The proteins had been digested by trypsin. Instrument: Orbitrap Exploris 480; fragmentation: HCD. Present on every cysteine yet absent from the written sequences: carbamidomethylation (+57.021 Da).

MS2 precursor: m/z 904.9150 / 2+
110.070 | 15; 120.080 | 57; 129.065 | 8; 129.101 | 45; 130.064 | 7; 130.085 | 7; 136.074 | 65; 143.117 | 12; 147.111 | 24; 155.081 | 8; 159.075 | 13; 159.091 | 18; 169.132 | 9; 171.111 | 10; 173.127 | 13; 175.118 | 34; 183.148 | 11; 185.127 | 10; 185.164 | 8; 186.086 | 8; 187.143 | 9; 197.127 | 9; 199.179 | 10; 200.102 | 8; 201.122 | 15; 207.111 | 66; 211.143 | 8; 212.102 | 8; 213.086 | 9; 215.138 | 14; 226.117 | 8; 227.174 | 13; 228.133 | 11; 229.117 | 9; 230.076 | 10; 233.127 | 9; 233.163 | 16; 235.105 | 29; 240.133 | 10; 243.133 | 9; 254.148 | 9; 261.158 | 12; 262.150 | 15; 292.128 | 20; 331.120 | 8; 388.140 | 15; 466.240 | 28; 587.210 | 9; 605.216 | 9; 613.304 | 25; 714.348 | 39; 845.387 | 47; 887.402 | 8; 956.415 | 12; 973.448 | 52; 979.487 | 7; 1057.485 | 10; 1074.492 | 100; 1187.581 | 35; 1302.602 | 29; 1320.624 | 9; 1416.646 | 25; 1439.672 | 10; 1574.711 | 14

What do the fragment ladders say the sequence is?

Precursor m/z 904.9150, charge 2+, neutral mass 1807.815 Da.

Stepping through the y ions from the C-terminus, beginning from water plus a proton (19.018):
y1 175.118: +156.100 = R
y2 262.150: +87.032 = S
y4 466.240: +204.090 = a gap (could be F + G, in either order)
y5 613.304: +147.064 = F
y6 714.348: +101.044 = T
y7 845.387: +131.039 = M
y8 973.448: +128.061 = Q
y9 1074.492: +101.044 = T
y10 1187.581: +113.089 = L/I
y11 1302.602: +115.021 = D
y12 1416.646: +114.044 = N
y14 1574.711: +158.065 = a gap (could be A + S, or G + T, in either order)
The whole peptide (MH+) lies 234.11 above the last y ion, matching a gap (could be A + Y, or F + S, or H + P, in either order)

The b ladder begins at 1.007 (a proton) and is read from the N-terminus:
b2 235.105: +234.098 = a gap (could be A + Y, or F + S, or H + P, in either order)
b3 292.128: +57.023 = G

Between the cleavages of b 292.128 and y 1416.646, by the precursor mass: 101.06 = T

Putting the steps together: (234.098 Da)GTNDLTQMTF(204.090 Da)SR. This is not a full sequence. Mass does not tell L from I, so L stands for either.

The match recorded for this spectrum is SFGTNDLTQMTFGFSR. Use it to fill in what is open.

SF weighs 234.100, for the gap of 234.098.
GF weighs 204.090, for the gap of 204.090.
Total: 1807.820 Da calculated, 1807.815 Da from the precursor.

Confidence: 99%
Interpreted peaks: {"120.08": "F immonium", "159.08": "int(GT)", "175.12": "y1", "187.14": "int(LT-CO)", "197.13": "int(LT-H2O)", "201.12": "int(DL-CO)", "207.11": "a2", "215.14": "int(LT)", "229.12": "int(DL)", "230.08": "int(ND)", "235.11": "b2", "262.15": "y2", "292.13": "b3", "331.12": "int(TND)", "466.24": "y4", "605.22": "b6-NH3", "613.30": "y5", "714.35": "y6", "845.39": "y7", "956.42": "y8-NH3", "973.45": "y8", "1057.49": "y9-NH3", "1074.49": "y9", "1187.58": "y10", "1302.60": "y11", "1416.65": "y12", "1574.71": "y14"}